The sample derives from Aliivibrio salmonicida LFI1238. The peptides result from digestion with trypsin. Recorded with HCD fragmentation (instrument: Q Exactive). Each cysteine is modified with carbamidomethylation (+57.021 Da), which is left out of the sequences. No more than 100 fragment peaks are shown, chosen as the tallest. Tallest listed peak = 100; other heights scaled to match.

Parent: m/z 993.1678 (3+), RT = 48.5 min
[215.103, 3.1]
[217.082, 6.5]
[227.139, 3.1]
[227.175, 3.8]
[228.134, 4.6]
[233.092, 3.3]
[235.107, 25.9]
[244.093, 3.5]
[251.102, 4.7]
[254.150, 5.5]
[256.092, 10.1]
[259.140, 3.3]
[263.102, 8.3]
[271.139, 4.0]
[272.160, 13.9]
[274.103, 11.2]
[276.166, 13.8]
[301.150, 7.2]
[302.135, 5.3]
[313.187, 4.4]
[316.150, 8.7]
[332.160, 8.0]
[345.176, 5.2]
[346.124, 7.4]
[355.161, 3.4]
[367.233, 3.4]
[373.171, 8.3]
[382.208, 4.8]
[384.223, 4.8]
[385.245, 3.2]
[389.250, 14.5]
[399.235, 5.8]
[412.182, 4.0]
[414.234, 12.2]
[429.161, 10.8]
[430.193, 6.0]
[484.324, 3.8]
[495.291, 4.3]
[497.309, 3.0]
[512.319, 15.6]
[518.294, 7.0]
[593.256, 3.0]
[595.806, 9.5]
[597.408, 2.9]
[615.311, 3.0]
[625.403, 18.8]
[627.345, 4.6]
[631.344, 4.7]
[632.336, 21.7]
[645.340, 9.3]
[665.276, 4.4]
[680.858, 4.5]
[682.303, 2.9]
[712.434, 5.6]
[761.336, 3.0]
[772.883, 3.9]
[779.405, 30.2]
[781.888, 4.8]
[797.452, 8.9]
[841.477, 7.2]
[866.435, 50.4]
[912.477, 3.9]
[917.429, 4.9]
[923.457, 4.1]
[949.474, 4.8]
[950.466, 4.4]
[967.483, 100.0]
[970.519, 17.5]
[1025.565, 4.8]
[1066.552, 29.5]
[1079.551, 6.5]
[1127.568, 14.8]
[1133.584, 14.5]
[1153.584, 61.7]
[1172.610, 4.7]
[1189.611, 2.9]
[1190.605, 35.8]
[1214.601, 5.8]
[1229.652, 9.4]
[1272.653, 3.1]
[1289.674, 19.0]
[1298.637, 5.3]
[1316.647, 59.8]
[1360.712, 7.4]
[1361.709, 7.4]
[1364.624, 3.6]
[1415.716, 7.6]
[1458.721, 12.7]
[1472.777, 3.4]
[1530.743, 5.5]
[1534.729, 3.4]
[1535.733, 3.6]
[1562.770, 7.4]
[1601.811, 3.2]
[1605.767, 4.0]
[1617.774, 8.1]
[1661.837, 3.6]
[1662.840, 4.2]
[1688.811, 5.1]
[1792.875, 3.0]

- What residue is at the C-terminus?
  Residue: arginine (R).

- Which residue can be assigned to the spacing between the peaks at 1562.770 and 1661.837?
  Between the peaks lies a gap of 99.067, matching valine (V), for which the residue mass is 99.068.

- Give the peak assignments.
  276.166 = y2, 389.250 = y3, 518.294 = y4, 632.336 = y5, 779.405 = y6, 866.435 = y7, 967.483 = y8, 1066.552 = y9, 1153.584 = y10, 1316.647 = y11, 1415.716 = y12, 1530.743 = y13, 1617.774 = y14, 1688.811 = y15, 399.235 = b4, 512.319 = b5, 625.403 = b6, 712.434 = b7, 841.477 = b8, 970.519 = b9, 1133.584 = b10, 1190.605 = b11, 595.806 = b11²⁺, 1289.674 = b12, 645.340 = b12²⁺, 1360.712 = b13, 680.858 = b13²⁺, 1562.770 = b15, 781.888 = b15²⁺, 1661.837 = b16, 259.140 = y2-NH3, 615.311 = y5-NH3, 949.474 = y8-H2O, 950.466 = y8-NH3, 1298.637 = y11-H2O, 254.150 = b3-NH3, 382.208 = b4-NH3, 495.291 = b5-NH3, 1272.653 = b12-NH3, 772.883 = b15-H2O²⁺, 484.324 = a5, 597.408 = a6, 215.103 = int(DV), 217.082 = int(SE), 227.175 = int(IL), 228.134 = int(GVA), 233.092 = int(YS-H2O), 235.107 = int(SF), 244.093 = int(NE), 251.102 = int(YS), 256.092 = int(ASD-H2O), 271.139 = int(AAQ), 274.103 = int(ASD), 302.135 = int(SDV), 313.187 = int(AQI), 346.124 = int(SEE), 373.171 = int(VASD), 384.223 = int(AAQI), 1361.709 = b13 iso1, 1662.840 = b16 iso1

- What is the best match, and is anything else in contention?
  KAAQILSEEYGVASDVYSVTSFNELTR
Reliability: 99%
Next best: none

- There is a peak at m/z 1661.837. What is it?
  You are looking at b16 at m/z 1661.837, which corresponds to the first 16 residues (KAAQILSEEYGVASDV), charge 1+.

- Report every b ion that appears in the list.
  b4, b5, b6, b7, b8, b9, b10, b11, b12, b13, b15 and b16.

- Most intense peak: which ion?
  At m/z 967.483 the ion is y8, which denotes the last 8 residues (TSFNELTR), charge 1+.